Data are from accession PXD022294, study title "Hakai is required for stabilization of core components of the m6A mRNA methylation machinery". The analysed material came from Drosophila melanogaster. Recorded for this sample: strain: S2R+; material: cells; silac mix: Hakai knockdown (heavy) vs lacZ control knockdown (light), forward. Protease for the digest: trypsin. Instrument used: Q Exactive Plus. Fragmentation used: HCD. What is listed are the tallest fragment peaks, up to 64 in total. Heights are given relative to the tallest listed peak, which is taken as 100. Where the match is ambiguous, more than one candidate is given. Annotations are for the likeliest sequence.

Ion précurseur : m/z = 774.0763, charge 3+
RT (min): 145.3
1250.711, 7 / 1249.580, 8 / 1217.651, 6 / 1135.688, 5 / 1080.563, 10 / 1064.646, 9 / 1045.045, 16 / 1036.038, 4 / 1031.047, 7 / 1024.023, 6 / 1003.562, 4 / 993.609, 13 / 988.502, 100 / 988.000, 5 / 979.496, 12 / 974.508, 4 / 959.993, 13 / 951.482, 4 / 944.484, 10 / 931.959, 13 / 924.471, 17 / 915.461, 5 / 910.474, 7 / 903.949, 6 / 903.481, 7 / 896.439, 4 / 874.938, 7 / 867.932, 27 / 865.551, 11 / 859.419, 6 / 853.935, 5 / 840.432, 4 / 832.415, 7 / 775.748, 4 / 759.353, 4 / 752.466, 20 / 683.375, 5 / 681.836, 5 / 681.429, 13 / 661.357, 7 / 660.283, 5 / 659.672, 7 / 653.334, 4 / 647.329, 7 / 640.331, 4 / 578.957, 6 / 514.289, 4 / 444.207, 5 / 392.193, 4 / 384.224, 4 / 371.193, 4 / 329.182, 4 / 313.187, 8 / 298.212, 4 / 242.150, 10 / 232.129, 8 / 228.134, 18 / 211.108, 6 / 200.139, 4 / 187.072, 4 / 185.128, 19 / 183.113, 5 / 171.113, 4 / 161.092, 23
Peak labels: {"y(2)": 161.09, "internal GI": 171.11, "internal AI": 185.13, "a(2)": 200.14, "b(2)-NH3": 211.11, "b(2)": 228.13, "y(3)": 232.13, "internal IAG": 242.15, "internal QAI": 313.19, "b(3)": 329.18, "internal AQAI": 384.22, "b(4)": 444.21, "b(6)": 660.28, "b(7)": 759.35, "b(15)²⁺": 832.42, "b(16)-NH3²⁺": 859.42, "b(16)²⁺": 867.93, "b(17)-H2O²⁺": 915.46, "b(17)²⁺": 924.47, "b(18)-NH3²⁺": 951.48, "b(18)²⁺": 959.99, "b(19)-H2O²⁺": 979.50, "y(20)-NH3²⁺": 988.00, "b(19)²⁺": 988.50, "b(20)-H2O²⁺": 1036.04, "b(20)²⁺": 1045.05, "b(21)²⁺": 1080.56}
Peptide: LNTDTDVDVK[Label:13C(6)15N(2)]HFAAQAIAGIAAA, 99%
Modifications: a heavy SILAC label on K10
Precursor error: +5.2 ppm
Bond coverage: 12 of 22
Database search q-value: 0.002
Protein: Serine/threonine-protein phosphatase PP2A 65 kDa regulatory subunit (Pp2A-29B, P36179)
Precursor neutral mass: 2319.207 Da